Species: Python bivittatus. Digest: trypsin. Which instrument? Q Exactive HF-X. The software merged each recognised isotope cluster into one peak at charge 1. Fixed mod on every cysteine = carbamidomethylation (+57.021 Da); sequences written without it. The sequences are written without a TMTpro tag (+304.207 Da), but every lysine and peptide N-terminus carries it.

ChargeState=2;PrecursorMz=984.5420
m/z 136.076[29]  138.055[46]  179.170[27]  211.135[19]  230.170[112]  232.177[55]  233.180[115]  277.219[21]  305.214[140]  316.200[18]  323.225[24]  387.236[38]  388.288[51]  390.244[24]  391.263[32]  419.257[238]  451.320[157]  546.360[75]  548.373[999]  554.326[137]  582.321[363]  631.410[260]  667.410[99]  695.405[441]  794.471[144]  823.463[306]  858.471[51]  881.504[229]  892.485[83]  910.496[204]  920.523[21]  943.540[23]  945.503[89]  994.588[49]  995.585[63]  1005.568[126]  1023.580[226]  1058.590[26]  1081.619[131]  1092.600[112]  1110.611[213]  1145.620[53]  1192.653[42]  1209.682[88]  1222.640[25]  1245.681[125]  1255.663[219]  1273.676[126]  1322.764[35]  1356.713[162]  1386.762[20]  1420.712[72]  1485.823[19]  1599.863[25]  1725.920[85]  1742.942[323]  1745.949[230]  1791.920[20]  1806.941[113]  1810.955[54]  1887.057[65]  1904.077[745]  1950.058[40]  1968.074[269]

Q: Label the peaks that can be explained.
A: 548.373 (y2), 695.405 (b3), 582.321 (b2), 823.463 (b4), 1968.074 (p), 631.410 (y3-64), 419.257 (b1), 881.504 (y5-64), 1023.580 (b6), 1255.663 (b8-18), 1110.611 (b7), 910.496 (b5), 1356.713 (b9-64), 451.320 (y1), 794.471 (y4-64), 305.214 (whole tag), 554.326 (a2), 1081.619 (y7-64), 1005.568 (b6-18), 1273.676 (b8), 1245.681 (a8), 1092.600 (b7-18), 667.410 (a3), 945.503 (y5), 1209.682 (y8-64), 892.485 (b5-18), 1420.712 (b9), 995.585 (a6), 1145.620 (y7), 858.471 (y4), 994.588 (y6-64), 1322.764 (y9-64), 391.263 (a1), 136.076 (Y immonium), 1058.590 (y6), 1386.762 (y9), 1485.823 (y10-64)

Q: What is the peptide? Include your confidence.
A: NYIQSLSYM[Oxidation]PK
Match confidence: 99%

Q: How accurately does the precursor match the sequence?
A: The expected m/z is 984.5414, making the error +0.6 ppm.

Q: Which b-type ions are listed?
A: b1, b2, b3, b4, b5, b6, b7, b8 and b9.